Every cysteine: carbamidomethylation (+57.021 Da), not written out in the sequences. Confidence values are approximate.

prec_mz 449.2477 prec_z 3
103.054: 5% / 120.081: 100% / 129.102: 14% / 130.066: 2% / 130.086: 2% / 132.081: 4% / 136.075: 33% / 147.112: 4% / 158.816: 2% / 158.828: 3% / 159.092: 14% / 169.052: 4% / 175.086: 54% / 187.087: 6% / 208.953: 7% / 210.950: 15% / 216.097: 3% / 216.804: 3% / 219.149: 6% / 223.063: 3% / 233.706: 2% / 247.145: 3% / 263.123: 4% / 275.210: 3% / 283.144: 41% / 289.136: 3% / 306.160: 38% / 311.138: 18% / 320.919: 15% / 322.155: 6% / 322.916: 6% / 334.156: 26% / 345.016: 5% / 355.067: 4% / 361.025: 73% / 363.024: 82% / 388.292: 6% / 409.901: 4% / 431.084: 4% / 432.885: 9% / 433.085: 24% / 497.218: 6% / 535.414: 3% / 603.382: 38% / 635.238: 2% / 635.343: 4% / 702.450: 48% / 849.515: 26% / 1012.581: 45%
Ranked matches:
1. FWYFVSQLKK 0.99
Mods: none | Molecular formula: C69H96N14O14 | Intensity explained: 57% | Species: Homo sapiens
Ion assignments: 120.081 is Imm-F; 129.102 is y1-H2O; 130.086 is y1-NH3; 136.075 is Imm-Y; 147.112 is y1; 159.092 is Imm-W; 216.097 is internal-SQ; 219.149 is internal-FV-CO; 247.145 is internal-FV; 275.210 is y2; 283.144 is internal-YF-CO; 306.160 is a2; 311.138 is internal-YF; 334.156 is b2; 388.292 is y3; 497.218 is b3; 603.382 is y5; 702.450 is y6; 849.515 is y7; 1012.581 is y8

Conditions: Sample: Homo sapiens. Sample conditions: strain: HCT116; material: cells; treatment: DSP crosslinking; extract: immunoprecipitation, on-bead tryptic digest. The protein sample was treated with trypsin for digestion. The experiment used Q Exactive Plus as its mass spectrometer. Multiply charged fragments may be listed at their singly charged m/z, since the data were charge-deconvoluted.